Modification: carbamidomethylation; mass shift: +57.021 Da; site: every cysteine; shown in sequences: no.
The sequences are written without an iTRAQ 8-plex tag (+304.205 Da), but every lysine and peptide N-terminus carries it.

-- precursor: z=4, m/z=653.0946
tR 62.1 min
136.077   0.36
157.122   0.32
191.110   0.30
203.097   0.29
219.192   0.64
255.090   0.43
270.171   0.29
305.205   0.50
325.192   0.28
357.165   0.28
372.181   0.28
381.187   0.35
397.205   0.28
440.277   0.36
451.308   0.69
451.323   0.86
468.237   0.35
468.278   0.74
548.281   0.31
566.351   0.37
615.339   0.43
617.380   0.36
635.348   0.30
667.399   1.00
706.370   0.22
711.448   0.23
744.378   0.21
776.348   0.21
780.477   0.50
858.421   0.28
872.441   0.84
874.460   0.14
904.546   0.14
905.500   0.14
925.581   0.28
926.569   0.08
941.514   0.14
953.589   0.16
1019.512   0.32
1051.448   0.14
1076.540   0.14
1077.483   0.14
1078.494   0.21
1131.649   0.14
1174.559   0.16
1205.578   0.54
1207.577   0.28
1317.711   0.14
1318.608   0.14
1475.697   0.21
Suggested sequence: YFEQFGEILEAVVITDK
Assignment confidence: 99%
Mods: only the fixed ones; Molecular formula: C108[13C]14H189N25[15N]2O35; Explained intensity: 42%; Bond coverage: 12 of 16; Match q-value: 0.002; Taxon: Arachis hypogaea
Fragment matches: 451.323 (y1 +K), 566.351 (y2 +D), 667.399 (y3 +T), 780.477 (y4 +I), 440.277 (y5 2+ +V), 468.278 (b1 +Y), 615.339 (b2 +F), 744.378 (b3 +E), 872.441 (b4 +Q), 1019.512 (b5 +F), 1076.540 (b6 +G), 1205.578 (b7 +E), 325.192 (y3-H2O 2+), 136.077 (imm(Y))

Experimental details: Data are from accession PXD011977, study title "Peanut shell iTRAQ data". Species: Arachis hypogaea. Experimental condition: run type: fraction series; material: shell; extract: high-pH reversed-phase peptide fraction; itraq channels: mixed treatment conditions. Protease used: trypsin. Analysis was carried out on TripleTOF 5600.